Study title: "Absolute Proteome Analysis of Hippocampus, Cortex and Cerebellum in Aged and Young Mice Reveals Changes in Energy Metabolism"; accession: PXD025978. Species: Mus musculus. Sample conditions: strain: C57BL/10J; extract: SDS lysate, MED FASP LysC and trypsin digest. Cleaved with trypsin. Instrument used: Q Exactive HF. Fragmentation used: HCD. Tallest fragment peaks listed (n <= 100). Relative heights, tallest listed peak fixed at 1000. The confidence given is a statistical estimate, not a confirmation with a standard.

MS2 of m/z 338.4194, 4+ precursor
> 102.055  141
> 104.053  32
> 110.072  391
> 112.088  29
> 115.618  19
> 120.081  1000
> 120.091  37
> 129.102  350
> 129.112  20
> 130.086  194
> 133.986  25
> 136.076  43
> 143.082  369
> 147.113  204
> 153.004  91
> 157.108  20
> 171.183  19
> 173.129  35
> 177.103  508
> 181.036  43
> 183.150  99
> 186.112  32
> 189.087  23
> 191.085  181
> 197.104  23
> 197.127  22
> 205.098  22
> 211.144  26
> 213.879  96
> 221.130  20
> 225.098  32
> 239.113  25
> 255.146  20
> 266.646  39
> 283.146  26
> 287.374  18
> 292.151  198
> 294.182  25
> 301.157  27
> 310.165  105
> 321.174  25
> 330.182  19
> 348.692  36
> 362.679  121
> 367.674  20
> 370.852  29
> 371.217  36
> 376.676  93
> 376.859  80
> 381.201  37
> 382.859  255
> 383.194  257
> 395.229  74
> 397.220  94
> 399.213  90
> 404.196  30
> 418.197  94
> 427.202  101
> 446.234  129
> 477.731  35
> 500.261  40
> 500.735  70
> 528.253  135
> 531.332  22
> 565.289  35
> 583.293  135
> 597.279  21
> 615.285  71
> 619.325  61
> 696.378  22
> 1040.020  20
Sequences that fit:
1. GFGRGGAESHTFK (prob. 98%)
PTMs: none
Calculated monoisotopic mass: 1349.6476 Da
Error: +0.6 ppm
Matched intensity: 55%
Bonds covered: 6 of 12
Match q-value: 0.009
Source protein: Cysteine-rich protein 1 (Crip1, P63254)
Residues: 65-77
Protein's organism: Mus musculus
Peak assignments: y1 at 147.113, y2 at 294.182, y3 at 395.229, y4^2 at 266.646, y5 at 619.325, y5^2 at 310.165, y11^3 at 382.859, b2 at 205.098, y1-18 at 129.102, y1-17 at 130.086, y5-18^2 at 301.157, a2 at 177.103, int. SH-28 at 197.104, int. SH at 225.098, int. HT at 239.113, imm(E) at 102.055, imm(H) at 110.072, imm(R-17) at 112.088, imm(F) at 120.081, imm(R) at 129.112, y11^3 M+1 at 383.194